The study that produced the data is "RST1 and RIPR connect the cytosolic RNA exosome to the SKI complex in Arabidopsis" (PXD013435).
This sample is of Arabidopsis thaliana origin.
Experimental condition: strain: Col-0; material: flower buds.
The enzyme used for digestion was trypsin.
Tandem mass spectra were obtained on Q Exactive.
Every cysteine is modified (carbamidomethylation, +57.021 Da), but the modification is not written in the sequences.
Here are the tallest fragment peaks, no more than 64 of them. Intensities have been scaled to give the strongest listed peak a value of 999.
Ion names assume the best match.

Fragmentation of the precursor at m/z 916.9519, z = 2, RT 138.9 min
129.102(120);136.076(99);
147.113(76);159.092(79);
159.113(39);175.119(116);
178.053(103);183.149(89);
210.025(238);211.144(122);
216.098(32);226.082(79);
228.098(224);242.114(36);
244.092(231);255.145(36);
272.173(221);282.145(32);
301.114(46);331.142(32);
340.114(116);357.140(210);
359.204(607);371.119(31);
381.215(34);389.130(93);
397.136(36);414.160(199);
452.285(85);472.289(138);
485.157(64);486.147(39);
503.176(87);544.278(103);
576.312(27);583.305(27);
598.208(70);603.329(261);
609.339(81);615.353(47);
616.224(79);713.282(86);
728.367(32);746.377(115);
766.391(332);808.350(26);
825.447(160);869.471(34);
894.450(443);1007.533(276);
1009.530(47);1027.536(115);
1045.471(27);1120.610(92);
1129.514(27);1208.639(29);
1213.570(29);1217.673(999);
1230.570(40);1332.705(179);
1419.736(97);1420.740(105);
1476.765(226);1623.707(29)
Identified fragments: 175.119 [y1], 272.173 [y2], 359.204 [y3], 472.289 [y4], 603.329 [y5], 766.391 [y6], 894.450 [y7], 1007.533 [y8], 1120.610 [y9], 1217.673 [y10], 609.339 [y10²⁺], 1332.705 [y11], 1419.736 [y12], 1476.765 [y13], 228.098 [b2], 357.140 [b3], 414.160 [b4], 616.224 [b6], 713.282 [b7], 1230.570 [b11], 255.145 [y2-NH3], 340.114 [b3-NH3], 397.136 [b4-NH3], 598.208 [b6-H2O], 808.350 [b8-H2O], 183.149 [int. PL-CO], 211.144 [int. PL], 216.098 [int. NE-CO], 226.082 [int. NE-H2O], 244.092 [int. NE], 301.114 [int. NEG], 389.130 [int. EGSD], 452.285 [int. PLLQ], 615.353 [int. PLLQY], 136.076 [imm(Y)], 1420.740 [y12 M+1]
Possible identities:
* [Acetyl]-ANEGSDPLLQYMISPR (90%)
Mods: acetylation on the N-terminus
Chemical formula: C79H125N21O27S
Calculated mass: 1831.8774 Da
Explained intensity: 77%
Bonds covered: 14 of 15
Measured neutral mass: 1831.889 Da